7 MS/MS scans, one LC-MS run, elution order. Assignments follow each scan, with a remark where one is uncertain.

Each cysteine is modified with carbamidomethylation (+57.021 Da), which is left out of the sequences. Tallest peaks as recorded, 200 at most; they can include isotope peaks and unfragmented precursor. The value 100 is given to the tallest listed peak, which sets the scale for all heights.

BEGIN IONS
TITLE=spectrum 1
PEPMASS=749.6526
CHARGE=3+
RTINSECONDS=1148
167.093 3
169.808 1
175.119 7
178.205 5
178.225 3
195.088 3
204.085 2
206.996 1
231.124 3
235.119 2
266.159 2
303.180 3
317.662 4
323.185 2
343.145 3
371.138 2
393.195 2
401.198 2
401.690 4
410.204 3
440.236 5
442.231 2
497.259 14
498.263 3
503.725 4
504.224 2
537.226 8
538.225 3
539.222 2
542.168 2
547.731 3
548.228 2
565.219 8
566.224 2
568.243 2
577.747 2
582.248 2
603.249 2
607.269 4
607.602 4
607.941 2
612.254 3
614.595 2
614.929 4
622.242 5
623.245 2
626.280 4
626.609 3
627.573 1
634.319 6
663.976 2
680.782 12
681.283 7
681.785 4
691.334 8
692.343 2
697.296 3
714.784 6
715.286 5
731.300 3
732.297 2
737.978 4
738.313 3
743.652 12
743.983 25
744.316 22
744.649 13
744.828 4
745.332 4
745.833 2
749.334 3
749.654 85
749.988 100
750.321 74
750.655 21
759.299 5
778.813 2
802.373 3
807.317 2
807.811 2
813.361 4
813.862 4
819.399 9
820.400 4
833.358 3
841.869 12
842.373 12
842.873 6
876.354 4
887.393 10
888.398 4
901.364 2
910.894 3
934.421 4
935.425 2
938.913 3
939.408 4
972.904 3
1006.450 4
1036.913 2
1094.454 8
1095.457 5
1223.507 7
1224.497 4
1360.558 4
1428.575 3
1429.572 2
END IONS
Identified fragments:
175.119 → y_1 +R
303.180 → y_2 +Q
440.236 → y_3 +H
497.259 → y_4 +G
634.319 → y_5 +H
317.662 → y_5^2
691.334 → y_6 +G
819.399 → y_7 +Q
410.204 → y_7^2
934.421 → y_8 +D
1094.454 → y_9 +C
547.731 → y_9^2
1223.507 → y_10 +E
612.254 → y_10^2
1360.558 → y_11 +H
680.782 → y_11^2
744.828 → y_12^2 +K
813.361 → y_13^2 +H
841.869 → y_14^2 +G
938.913 → y_16^2 +GH
626.280 → y_16^3
371.138 → b_3 +CN[Ammonia-loss]L
565.219 → b_5 +GH
622.242 → b_6 +G
759.299 → b_7 +H
887.393 → b_8 +K
1428.575 → b_12
714.784 → b_12^2
778.813 → b_13^2 +Q
807.317 → b_14^2 +G
972.904 → b_17^2 +HGH
1036.913 → b_18^2 +Q
802.373 → y_7-NH3
401.690 → y_7-NH3^2
539.222 → y_9-NH3^2
603.249 → y_10-H2O^2
833.358 → y_14-NH3^2
1006.450 → b_9-H2O
503.725 → b_9-H2O^2
568.243 → b_10-H2O^2
343.145 → a_3
537.226 → a_5
731.300 → a_7
743.652 → precursor-H2O^3
743.983 → precursor-NH3^3
749.654 → precursor^3
167.093 → int GH-CO
195.088 → int GH
323.185 → int GHK
542.168 → int HECD
498.263 → y_4 13C
504.224 → b_9-H2O^2 13C
538.225 → a_5 13C
548.228 → y_9^2 13C
566.224 → b_5 13C
623.245 → b_6 13C
626.609 → y_16^3 13C
681.283 → y_11^2 13C
681.785 → y_11^2 13C2
692.343 → y_6 13C
715.286 → b_12^2 13C
744.316 → precursor-NH3^3 13C
744.649 → precursor-NH3^3 13C2
745.332 → y_12^2 13C
745.833 → y_12^2 13C2
749.988 → precursor^3 13C
750.321 → precursor^3 13C2
750.655 → precursor^3 13C3
813.862 → y_13^2 13C
820.400 → y_7 13C
842.373 → y_14^2 13C
842.873 → y_14^2 13C2
888.398 → b_8 13C
935.425 → y_8 13C
939.408 → y_16^2 13C
1095.457 → y_9 13C
1429.572 → b_12 13C
Best hit: CN[Ammonia-loss]LGHGHKHECDQGHGHQR [75%]

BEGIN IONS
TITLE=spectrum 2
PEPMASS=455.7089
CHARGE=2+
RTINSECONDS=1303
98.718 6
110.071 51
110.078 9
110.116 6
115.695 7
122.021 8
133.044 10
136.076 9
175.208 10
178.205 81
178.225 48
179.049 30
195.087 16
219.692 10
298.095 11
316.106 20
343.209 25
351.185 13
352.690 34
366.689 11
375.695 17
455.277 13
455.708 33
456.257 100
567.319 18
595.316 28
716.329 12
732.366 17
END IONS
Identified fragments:
179.049 → y_1 +C
316.106 → y_2 +H
716.329 → y_5 +RPF
195.087 → b_2 +GH
351.185 → b_3 +R
595.316 → b_5 +PF
732.366 → b_6 +H
366.689 → b_6^2
298.095 → y_2-H2O
455.708 → precursor^2
110.071 → immonium H
133.044 → immonium C(cam)
Best hit: GHRPFHC [90%]
Molecular formula: C39H55N15O9S
Theoretical neutral mass: 909.4028 Da
Error: +0.5 ppm
Explained intensity: 39%

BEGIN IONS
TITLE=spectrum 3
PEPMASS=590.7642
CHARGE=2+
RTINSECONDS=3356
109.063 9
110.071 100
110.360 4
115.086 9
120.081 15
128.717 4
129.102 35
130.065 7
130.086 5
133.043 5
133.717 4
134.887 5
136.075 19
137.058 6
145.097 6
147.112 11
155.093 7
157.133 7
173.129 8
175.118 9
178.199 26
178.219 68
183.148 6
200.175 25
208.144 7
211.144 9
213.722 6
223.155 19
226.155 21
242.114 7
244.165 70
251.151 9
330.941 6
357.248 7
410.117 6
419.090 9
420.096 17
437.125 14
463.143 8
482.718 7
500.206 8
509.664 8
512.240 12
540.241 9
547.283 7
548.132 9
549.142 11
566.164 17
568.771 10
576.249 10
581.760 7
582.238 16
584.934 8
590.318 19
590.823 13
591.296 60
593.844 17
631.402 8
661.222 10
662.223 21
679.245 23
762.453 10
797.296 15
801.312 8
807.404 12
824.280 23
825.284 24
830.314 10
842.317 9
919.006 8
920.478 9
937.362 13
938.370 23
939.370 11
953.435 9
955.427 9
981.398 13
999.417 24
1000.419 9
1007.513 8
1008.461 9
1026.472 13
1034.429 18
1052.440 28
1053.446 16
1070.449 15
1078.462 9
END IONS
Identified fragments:
147.112 → y_1 +K
244.165 → y_2 +P
357.248 → y_3 +L
762.453 → y_6 +ELY
251.151 → b_2 +HI
419.090 → b_3 +D[Cation:Fe]
548.132 → b_4 +E
661.222 → b_5 +L
824.280 → b_6 +Y
937.362 → b_7 +L
1034.429 → b_8 +P
129.102 → y_1-H2O
130.086 → y_1-NH3
226.155 → y_2-H2O
223.155 → a_2
581.760 → precursor-H2O^2
110.071 → immonium H
136.075 → immonium Y
825.284 → b_6 13C
Best hit: HIDELYLPK plus an iron(III) ion in place of three protons (+52.911 Da), site not determined [90%]

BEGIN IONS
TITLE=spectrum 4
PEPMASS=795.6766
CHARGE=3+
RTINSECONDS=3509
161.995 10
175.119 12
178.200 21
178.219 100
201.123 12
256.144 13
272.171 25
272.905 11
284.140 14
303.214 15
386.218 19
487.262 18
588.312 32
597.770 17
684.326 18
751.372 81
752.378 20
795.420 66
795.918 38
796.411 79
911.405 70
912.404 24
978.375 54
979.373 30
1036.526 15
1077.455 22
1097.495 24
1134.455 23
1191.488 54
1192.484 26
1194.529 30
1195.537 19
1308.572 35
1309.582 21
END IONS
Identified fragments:
175.119 → y_1 +R
272.171 → y_2 +P
386.218 → y_3 +N
487.262 → y_4 +T
588.312 → y_5 +T
751.372 → y_6 +Y
911.405 → y_7 +C
1097.495 → y_8 +W
1194.529 → y_9 +P
597.770 → y_9^2
1308.572 → y_11 +GG
978.375 → b_8
1077.455 → b_9 +V
1134.455 → b_10 +G
1191.488 → b_11 +G
256.144 → int PW-CO
284.140 → int PW
752.378 → y_6 13C
912.404 → y_7 13C
979.373 → b_8 13C
1192.484 → b_11 13C
1195.537 → y_9 13C
1309.582 → y_11 13C
Best hit: YCRNPDGDVGGPWCYTTNPR [99%]
Molecular formula: C101H145N31O33S2
Theoretical neutral mass: 2384.0062 Da
Error: +0.7 ppm
Explained intensity: 64%

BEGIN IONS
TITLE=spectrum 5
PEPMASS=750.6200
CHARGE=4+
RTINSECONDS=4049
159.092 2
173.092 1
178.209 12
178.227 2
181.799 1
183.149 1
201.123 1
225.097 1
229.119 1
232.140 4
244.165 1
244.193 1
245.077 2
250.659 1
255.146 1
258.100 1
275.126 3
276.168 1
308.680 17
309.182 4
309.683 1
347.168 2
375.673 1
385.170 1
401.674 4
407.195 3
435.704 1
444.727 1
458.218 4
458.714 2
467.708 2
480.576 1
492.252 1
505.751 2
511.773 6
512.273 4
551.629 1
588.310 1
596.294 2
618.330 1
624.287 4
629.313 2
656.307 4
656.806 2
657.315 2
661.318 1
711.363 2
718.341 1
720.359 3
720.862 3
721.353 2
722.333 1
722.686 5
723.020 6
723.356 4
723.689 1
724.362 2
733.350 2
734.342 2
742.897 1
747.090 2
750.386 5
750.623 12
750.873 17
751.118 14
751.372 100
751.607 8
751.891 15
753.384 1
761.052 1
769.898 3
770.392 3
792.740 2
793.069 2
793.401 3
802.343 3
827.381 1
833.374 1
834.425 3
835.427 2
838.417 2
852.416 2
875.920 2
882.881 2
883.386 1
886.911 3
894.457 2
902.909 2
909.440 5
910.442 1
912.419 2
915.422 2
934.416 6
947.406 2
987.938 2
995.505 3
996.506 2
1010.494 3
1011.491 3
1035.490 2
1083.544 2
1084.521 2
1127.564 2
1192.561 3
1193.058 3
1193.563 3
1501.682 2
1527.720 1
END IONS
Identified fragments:
232.140 → y_2 +GR
347.168 → y_3 +N[Deamidated]
308.680 → y_5^2 +IR
511.773 → y_9^2
656.307 → y_11^2 +CE
720.359 → y_12^2 +K
480.576 → y_12^3
769.898 → y_13^2 +V
722.686 → y_18^3
792.740 → y_20^3 +PL
838.417 → y_21^3 +H
624.287 → b_6
834.425 → b_8 +PL
1192.561 → b_21^2
596.294 → a_6
750.623 → precursor^4
407.195 → int PPPD
159.092 → immonium W
309.182 → y_5^2 13C
309.683 → y_5^2 13C2
512.273 → y_9^2 13C
656.806 → y_11^2 13C
720.862 → y_12^2 13C
723.020 → y_18^3 13C
723.356 → y_18^3 13C2
723.689 → y_18^3 13C3
750.873 → precursor^4 13C
751.118 → precursor^4 13C2
793.069 → y_20^3 13C
793.401 → y_20^3 13C2
835.427 → b_8 13C
1193.058 → b_21^2 13C
1193.563 → b_21^2 13C2
Best hit: GVGWSHPLPQCEIVKCEPPPDIRN[Deamidated]GR [90%]
Molecular formula: C130H203N39O39S2
Theoretical neutral mass: 2998.4542 Da
Error: -1.1 ppm
Explained intensity: 35%

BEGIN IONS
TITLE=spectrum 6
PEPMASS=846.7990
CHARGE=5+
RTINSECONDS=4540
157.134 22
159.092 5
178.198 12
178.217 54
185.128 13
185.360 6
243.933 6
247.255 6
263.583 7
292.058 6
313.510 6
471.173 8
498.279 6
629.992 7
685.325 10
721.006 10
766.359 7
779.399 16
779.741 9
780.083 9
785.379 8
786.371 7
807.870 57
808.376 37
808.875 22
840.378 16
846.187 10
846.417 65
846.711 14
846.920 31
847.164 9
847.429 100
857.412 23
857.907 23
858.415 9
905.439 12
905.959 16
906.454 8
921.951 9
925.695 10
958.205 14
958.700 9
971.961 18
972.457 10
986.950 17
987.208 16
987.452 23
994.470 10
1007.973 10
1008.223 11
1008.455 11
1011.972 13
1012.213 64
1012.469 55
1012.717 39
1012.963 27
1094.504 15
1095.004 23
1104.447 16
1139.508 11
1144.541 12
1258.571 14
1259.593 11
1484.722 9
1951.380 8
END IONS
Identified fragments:
685.325 → y_12^2
807.870 → y_15^2 +GST
857.412 → y_16^2 +V
971.961 → y_18^2 +TQ
185.128 → b_2 +AL
1094.504 → b_19^2
1258.571 → b_22^2 +VTQ
1012.469 → y_19-H2O^2
157.134 → a_2
808.376 → y_15^2 13C
808.875 → y_15^2 13C2
857.907 → y_16^2 13C
858.415 → y_16^2 13C2
972.457 → y_18^2 13C
1012.963 → y_19-H2O^2 13C
1095.004 → b_19^2 13C
Best hit: ALTDMQQMRMELERPGGNEVTQVGSTSYRTGSETESPR as its M+1 isotope [60%]

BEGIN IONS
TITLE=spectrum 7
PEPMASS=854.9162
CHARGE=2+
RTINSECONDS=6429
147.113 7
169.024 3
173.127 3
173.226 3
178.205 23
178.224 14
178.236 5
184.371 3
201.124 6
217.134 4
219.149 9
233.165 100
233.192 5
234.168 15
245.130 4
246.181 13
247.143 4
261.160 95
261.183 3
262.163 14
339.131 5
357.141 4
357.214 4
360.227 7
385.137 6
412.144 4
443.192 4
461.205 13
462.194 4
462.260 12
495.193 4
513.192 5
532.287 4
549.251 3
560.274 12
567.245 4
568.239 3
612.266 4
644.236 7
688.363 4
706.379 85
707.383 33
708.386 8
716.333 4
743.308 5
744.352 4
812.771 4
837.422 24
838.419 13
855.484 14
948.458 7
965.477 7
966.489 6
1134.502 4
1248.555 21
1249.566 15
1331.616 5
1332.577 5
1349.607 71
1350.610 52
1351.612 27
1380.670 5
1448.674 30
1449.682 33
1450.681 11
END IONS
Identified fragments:
147.113 → y_1 +K
246.181 → y_2 +V
462.260 → y_4 +SE
706.379 → y_6 +PF
837.422 → y_7 +M
965.477 → y_8 +Q
1248.555 → y_11 +N[Ammonia-loss]GE
1349.607 → y_12 +T
1448.674 → y_13 +V
261.160 → b_2 +LF
360.227 → b_3 +V
744.352 → b_7
357.214 → y_3-H2O
688.363 → y_6-H2O
948.458 → y_8-NH3
1134.502 → y_10-NH3
1332.577 → y_12-NH3
716.333 → y_13-NH3^2
233.165 → a_2
173.127 → int VT-CO
201.124 → int VT
217.134 → int PF-CO
219.149 → int FV-CO
245.130 → int PF
247.143 → int FV
385.137 → int TN[Ammonia-loss]GE
412.144 → int N[Ammonia-loss]GEQ
461.205 → int PFSE
560.274 → int PFSEV
234.168 → a_2 13C
262.163 → b_2 13C
707.383 → y_6 13C
708.386 → y_6 13C2
838.419 → y_7 13C
966.489 → y_8 13C
1249.566 → y_11 13C
1350.610 → y_12 13C
1351.612 → y_12 13C2
1449.682 → y_13 13C
1450.681 → y_13 13C2
Best hit: LFVTN[Ammonia-loss]GEQMPFSEVK [60%]

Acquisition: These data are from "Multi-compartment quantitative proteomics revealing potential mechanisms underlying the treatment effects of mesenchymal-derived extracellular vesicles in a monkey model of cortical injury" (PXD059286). The sample analysed here came from Macaca mulatta. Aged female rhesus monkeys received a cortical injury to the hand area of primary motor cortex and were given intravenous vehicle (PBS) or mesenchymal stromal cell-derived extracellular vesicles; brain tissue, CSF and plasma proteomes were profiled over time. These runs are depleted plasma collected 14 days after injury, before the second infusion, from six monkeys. Sample conditions: material: depleted plasma; health: cortical injury of primary motor cortex; time: 14 days after injury (before second infusion). Cleavage enzyme: trypsin. Setup: Orbitrap Fusion Lumos, HCD.